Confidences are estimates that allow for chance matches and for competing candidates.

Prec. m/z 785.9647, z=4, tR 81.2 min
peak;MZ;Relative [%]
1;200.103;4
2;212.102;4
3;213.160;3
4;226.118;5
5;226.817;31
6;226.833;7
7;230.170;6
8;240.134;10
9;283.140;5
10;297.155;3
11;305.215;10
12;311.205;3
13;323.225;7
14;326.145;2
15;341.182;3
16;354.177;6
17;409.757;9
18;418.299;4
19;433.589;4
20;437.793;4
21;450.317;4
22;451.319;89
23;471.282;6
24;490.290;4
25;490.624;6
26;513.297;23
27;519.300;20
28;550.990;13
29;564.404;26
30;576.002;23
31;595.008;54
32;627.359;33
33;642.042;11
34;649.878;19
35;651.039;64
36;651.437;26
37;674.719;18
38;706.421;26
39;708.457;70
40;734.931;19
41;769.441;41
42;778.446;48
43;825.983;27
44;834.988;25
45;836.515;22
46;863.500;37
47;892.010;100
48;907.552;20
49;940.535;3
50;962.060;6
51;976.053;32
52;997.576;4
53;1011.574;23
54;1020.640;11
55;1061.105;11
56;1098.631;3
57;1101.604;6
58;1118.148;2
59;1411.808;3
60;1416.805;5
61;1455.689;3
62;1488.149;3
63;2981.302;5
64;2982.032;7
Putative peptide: (tmtpro)-K(tmtpro)HGGFYLGSIGGPAAVLAQGSIK(tmtpro), 0.99
Formula: C126[13C]21H237N31[15N]6O37
Calculated mass: 3139.8328 Da
Precursor mass error: -1.0 ppm
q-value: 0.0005
Measured neutral mass: 3139.830 Da
Order not fixed by the main ion series: K1-H2, G4-Y6
Marked peaks: 200.103 int. AQ; 212.102 int. GGP; 213.160 int. VL; 226.118 int. GPA; 240.134 int. PAA; 283.140 int. GGPA; 297.155 int. GPAA; 305.215 tag ion; 311.205 b3^3+; 409.757 y5-H2O^2+; 433.589 b6^3+; 437.793 b2^2+; 451.319 y1; 471.282 b7^3+; 490.290 b8^3+; 490.624 b8^3+ M+1; 519.300 b9^3+; 564.404 y2; 576.002 b11^3+; 595.008 b12^3+; 627.359 b13^3+; 649.878 b6^2+; 651.039 b14^3+; 651.437 y3; 674.719 b15^3+; 706.421 b7^2+; 708.457 y4; 734.931 b8^2+; 769.441 b9-H2O^2+; 778.446 b9^2+; 825.983 b10-H2O^2+; 834.988 b10^2+; 836.515 y5; 863.500 b11^2+; 892.010 b12^2+; 907.552 y6; 940.535 b13^2+; 976.053 b14^2+; 1011.574 b15^2+; 1020.640 y7; 1061.105 b16^2+

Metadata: Proteins were subjected to digestion with trypsin. Note that the instrument was Orbitrap Fusion Lumos.